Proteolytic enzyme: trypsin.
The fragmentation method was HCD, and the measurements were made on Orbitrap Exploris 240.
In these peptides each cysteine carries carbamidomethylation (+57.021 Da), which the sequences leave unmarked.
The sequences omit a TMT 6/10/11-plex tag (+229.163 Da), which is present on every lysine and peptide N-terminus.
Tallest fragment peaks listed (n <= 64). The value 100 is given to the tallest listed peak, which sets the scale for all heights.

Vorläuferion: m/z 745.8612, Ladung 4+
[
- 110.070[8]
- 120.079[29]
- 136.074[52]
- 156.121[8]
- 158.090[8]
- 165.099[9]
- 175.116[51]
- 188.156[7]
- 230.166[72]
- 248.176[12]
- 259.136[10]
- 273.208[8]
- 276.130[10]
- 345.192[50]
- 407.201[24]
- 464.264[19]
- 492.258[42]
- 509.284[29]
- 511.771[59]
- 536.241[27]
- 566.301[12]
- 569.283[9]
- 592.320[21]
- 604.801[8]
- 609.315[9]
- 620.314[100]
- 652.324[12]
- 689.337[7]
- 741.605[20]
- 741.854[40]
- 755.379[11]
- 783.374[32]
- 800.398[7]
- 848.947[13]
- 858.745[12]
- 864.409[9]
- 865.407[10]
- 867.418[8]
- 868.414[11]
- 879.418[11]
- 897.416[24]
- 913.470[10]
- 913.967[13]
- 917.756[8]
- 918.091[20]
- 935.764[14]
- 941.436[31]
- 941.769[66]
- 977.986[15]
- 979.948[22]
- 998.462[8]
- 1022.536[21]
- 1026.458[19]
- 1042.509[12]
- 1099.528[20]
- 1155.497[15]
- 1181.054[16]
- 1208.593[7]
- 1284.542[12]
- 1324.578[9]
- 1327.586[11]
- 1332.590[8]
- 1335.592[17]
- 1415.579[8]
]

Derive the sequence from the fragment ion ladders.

The precursor ion (m/z 745.8612, charge 4+) has a neutral mass of 2979.416 Da.

Here is the y series, read from the C-terminus and starting from water plus a proton (19.018):
y1 175.116: +156.098 = R
y3 407.201: +232.085 = a gap that fits M + T (order open)
y4 536.241: +129.040 = E
y6 1022.536: +486.295 = a gap that fits E + K(+229.16) (order open)
y8 1208.593: +186.057 = a gap that fits A + D, or E + G (order open)
Going from the last y ion to the whole peptide (MH+): 1771.83 = residues not identified by this step

The b series is read from the N-terminus and starts from a proton (1.007):
b1 345.192: +344.185 = D with the terminal +229.16
b2 492.258: +147.066 = F
b3 620.314: +128.056 = Q
b4 783.374: +163.060 = Y
b5 897.416: +114.042 = N
b6 1026.458: +129.042 = E
b7 1155.497: +129.039 = E
b8 1284.542: +129.045 = E
b9 1415.579: +131.037 = M

From b 1415.579, y 1208.593 and the neutral mass: 357.26 = K(+229.16)

Reading, N- to C-terminus: DFQYNEEEMK<186.057><486.295>E<232.085>R (unresolved stretches are given as masses).

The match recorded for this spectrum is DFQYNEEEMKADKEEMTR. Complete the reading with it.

The gap of 186.057 is AD, calculated 186.064.
The gap of 486.295 is K(+229.16)E, calculated 486.300.
The gap of 232.085 is MT, calculated 232.088.
Whole peptide: calculated 2979.456 Da, measured 2979.416.

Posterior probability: 99%
Labelled peaks:
imm F: 120.079
imm Y: 136.074
y1-NH3: 158.090
y1: 175.116
tag ion: 230.166
y2-NH3: 259.136
int(FQ): 276.130
b1: 345.192
y3: 407.201
a2: 464.264
b2: 492.258
y6(2+): 511.771
y4: 536.241
y10(3+): 566.301
y7(2+): 569.283
a3: 592.320
y8(2+): 604.801
y11(3+): 609.315
b3: 620.314
y12(3+): 652.324
precursor-NH3(4+): 741.605
precursor-NH3(4+) 13C: 741.854
a4: 755.379
b4: 783.374
y10(2+): 848.947
b15(3+): 858.745
y17(3+): 879.418
b5: 897.416
y11(2+): 913.470
y11(2+) 13C: 913.967
y12(2+): 977.986
b12(2+): 979.948
a6: 998.462
y6: 1022.536
b6: 1026.458
y13(2+): 1042.509
y14(2+): 1099.528
b7: 1155.497
y15(2+): 1181.054
y8: 1208.593
b8: 1284.542
b9: 1415.579